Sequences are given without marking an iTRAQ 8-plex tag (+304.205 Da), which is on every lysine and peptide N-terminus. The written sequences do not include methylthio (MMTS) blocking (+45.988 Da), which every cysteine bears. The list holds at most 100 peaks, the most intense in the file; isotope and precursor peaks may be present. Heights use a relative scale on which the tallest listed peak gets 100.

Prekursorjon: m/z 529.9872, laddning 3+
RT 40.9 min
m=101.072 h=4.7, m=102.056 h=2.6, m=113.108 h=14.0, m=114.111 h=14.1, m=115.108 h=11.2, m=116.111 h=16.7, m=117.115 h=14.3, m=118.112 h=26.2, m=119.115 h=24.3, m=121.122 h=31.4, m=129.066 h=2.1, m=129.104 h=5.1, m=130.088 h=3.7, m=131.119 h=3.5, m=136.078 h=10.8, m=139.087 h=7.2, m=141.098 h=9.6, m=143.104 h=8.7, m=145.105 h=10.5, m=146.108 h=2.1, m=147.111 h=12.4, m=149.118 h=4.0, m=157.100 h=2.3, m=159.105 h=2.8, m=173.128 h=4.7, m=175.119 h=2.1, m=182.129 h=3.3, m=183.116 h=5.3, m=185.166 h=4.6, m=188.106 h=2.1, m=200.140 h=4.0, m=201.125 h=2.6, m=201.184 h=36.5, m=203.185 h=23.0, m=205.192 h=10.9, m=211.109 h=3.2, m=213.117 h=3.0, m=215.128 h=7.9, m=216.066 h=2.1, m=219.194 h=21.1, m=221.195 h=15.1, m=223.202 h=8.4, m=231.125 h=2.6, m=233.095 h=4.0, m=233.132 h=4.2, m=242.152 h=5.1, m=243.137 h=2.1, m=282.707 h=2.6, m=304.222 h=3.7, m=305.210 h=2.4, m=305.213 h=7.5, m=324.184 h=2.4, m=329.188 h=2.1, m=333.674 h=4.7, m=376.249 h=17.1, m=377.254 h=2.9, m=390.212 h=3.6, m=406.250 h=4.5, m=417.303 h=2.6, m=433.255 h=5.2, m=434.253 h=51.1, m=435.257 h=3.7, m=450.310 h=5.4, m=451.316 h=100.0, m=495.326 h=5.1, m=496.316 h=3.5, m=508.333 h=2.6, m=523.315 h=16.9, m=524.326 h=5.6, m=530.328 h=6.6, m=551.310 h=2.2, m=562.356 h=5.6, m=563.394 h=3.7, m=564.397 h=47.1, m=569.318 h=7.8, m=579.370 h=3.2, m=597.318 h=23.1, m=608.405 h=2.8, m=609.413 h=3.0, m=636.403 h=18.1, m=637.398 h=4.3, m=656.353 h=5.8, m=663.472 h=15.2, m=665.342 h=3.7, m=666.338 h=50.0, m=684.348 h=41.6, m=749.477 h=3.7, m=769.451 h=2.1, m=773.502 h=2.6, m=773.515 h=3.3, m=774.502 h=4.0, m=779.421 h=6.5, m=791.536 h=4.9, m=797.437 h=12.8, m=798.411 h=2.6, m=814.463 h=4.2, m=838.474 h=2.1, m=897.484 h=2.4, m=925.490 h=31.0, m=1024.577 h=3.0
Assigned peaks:
451.316  y1
564.397  y2
282.707  y2^2
663.472  y3
791.536  y4
434.253  b1
597.318  b2
684.348  b3
797.437  b4
925.490  b5
1024.577  b6
773.515  y4-H2O
774.502  y4-NH3
666.338  b3-H2O
779.421  b4-H2O
569.318  a2
656.353  a3
173.128  internal SL-CO
201.125  internal SL
242.152  internal LQ
101.072  immonium Q
102.056  immonium E
136.078  immonium Y
305.213  cleaved tag
113.108  tag reporter
114.111  tag reporter
115.108  tag reporter
116.111  tag reporter
117.115  tag reporter
118.112  tag reporter
119.115  tag reporter
121.122  tag reporter
435.257  b1+i
Sequence: EYSLQVLK
How sure: almost certain
Formula: C59[13C]14H122N16[15N]2O20
Theoretical neutral mass: 1586.9493 Da
Error: -6.0 ppm
Share of listed intensity explained: 60%
Bond coverage: 7 of 7
Protein: Serine hydroxymethyltransferase, mitochondrial (SHMT2, P34897)
Protein's organism: Homo sapiens
Order taken from the database: none

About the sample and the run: Taxon: Homo sapiens. enzyme=trypsin. Run on TripleTOF 5600.